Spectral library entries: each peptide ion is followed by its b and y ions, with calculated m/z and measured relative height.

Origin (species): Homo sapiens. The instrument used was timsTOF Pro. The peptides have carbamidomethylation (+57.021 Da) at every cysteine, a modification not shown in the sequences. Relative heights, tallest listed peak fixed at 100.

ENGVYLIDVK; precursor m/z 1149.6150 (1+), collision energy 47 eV
246.181 = 44 (y2+), 301.114 = 44 (b3+), 361.208 = 57 (y3+), 400.183 = 55 (b4+), 474.292 = 64 (y4+), 563.246 = 100 (b5+), 587.376 = 30 (y5+), 676.330 = 62 (b6+),
750.440 = 68 (y6+), 789.414 = 34 (b7+), 904.441 = 14 (b8+), 1003.509 = 13 (b9+)

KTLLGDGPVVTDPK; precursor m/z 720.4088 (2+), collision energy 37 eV
230.150 = 6 (b2+), 244.166 = 100 (y2+), 343.234 = 21 (b3+), 359.193 = 46 (y3+), 456.318 = 39 (b4+), 460.240 = 23 (y4+), 513.340 = 40 (b5+), 559.309 = 21 (y5+),
628.366 = 44 (b6+), 658.377 = 21 (y6+), 685.388 = 22 (b7+), 755.430 = 20 (y7+), 782.441 = 7 (b8+), 812.451 = 31 (y8+), 881.509 = 11 (b9+), 927.478 = 23 (y9+),
980.578 = 28 (b10+), 984.500 = 39 (y10+), 1097.584 = 7 (y11+), 1196.652 = 39 (b12+), 1210.668 = 12 (y12+), 1311.715 = 27 (y13+)

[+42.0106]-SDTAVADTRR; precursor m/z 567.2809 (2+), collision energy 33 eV
245.077 = 31 (b2+), 346.124 = 68 (b3+), 417.162 = 94 (b4+), 432.268 = 100 (y3+), 516.230 = 42 (b5+), 547.295 = 41 (y4+), 587.267 = 63 (b6+), 618.332 = 61 (y5+),
717.400 = 52 (y6+), 788.437 = 33 (y7+), 959.443 = 27 (b9+), 1004.512 = 20 (y9+)

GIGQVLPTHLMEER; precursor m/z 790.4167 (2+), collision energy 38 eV
228.134 = 15 (b3+), 304.162 = 63 (y2+), 356.193 = 30 (b4+), 455.261 = 71 (b5+), 564.245 = 28 (y4+), 568.345 = 29 (b6+), 677.329 = 17 (y5+), 903.505 = 34 (b9+),
915.435 = 7 (y7+), 1012.488 = 100 (y8+), 1016.589 = 8 (b10+), 1125.572 = 31 (y9+), 1224.641 = 26 (y10+), 1409.721 = 14 (y12+)